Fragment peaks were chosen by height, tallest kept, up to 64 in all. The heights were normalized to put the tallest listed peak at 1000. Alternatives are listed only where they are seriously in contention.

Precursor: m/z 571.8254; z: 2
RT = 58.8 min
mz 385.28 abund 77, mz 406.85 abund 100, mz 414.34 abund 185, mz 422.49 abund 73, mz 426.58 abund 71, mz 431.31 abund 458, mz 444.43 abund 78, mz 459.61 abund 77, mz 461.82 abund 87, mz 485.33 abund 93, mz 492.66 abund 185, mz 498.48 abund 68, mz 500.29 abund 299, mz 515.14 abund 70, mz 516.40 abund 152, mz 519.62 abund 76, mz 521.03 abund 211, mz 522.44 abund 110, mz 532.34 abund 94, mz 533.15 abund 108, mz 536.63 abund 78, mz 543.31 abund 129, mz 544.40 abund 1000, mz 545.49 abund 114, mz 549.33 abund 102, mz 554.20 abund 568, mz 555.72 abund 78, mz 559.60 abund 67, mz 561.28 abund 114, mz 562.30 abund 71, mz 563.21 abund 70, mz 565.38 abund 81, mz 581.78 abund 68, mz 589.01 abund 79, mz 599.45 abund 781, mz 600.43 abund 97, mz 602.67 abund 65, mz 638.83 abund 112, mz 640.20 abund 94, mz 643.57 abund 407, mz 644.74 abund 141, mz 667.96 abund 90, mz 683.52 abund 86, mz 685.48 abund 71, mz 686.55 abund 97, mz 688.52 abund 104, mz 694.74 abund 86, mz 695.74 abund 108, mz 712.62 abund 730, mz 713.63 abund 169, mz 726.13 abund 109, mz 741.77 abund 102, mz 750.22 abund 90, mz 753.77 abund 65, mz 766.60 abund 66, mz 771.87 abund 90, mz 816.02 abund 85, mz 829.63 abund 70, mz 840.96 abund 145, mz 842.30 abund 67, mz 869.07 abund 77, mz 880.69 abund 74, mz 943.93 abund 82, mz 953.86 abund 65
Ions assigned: 544.40 y5; 599.45 b6; 712.62 b7; 431.31 y4; 643.57 y6; 500.29 b5; 414.34 y4-NH3; 713.63 b7 13C; 644.74 y6 13C; 545.49 y5 13C; 600.43 b6 13C
Best match: TGDLIVIQLGN
Match probability: 0.98
Elemental formula: C50H87N13O17
Monoisotopic mass: 1141.6343 Da
Cleavages seen: 3 of 10
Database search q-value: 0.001
Measured neutral mass: 1141.636 Da

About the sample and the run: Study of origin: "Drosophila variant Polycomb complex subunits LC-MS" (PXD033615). In terms of species, the sample is from Drosophila melanogaster. The sample: material: embryo nuclear extract; time: 12 to 24 h embryos; treatment: bait Jarid2; genotype: BioTAP-tagged transgenic line; method: BioTAP-XL affinity purification. Enzyme used for proteolysis: trypsin. The fragments were produced by CID. Fragment masses are of low resolution, good to about 0.5 m/z.